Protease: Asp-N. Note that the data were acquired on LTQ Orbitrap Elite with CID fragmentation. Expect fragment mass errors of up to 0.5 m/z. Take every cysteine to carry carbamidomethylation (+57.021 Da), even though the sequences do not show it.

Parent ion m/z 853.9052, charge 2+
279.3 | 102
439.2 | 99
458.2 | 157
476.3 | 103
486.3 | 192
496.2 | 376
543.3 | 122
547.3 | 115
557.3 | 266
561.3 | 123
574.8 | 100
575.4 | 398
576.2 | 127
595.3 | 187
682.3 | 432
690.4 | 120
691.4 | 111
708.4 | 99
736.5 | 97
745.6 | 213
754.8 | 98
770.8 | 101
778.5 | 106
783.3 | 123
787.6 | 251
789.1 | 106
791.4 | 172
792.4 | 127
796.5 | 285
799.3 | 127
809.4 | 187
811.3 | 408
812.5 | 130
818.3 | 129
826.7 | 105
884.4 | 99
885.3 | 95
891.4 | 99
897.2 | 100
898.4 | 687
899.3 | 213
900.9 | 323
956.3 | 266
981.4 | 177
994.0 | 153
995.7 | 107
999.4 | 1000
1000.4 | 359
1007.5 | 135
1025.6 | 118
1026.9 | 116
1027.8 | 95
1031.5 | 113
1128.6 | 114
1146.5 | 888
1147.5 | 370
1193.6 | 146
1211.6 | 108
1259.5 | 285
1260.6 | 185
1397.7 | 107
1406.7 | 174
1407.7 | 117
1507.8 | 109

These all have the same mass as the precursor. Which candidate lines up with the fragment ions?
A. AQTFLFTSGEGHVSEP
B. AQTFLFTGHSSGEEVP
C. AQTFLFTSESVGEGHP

Answer: C
The b and y ions that match come to 13 for A, 13 for B and 20 for C.

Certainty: 0.99
Fragment annotation:
439.2: y4
496.2: y5
595.3: y6
682.3: y7
811.3: y8
898.4: y9
999.4: y10
1146.5: y11
1259.5: y12
1406.7: y13
1507.8: y14
818.3: y15++
561.3: b5
708.4: b6
809.4: b7
1025.6: b9
1211.6: b11
1397.7: b13
796.5: b15++
543.3: b5-H2O
690.4: b6-H2O
791.4: b7-H2O
1007.5: b9-H2O
1193.6: b11-H2O
812.5: y8 M+1
899.3: y9 M+1
1000.4: y10 M+1
1147.5: y11 M+1
1260.6: y12 M+1
1407.7: y13 M+1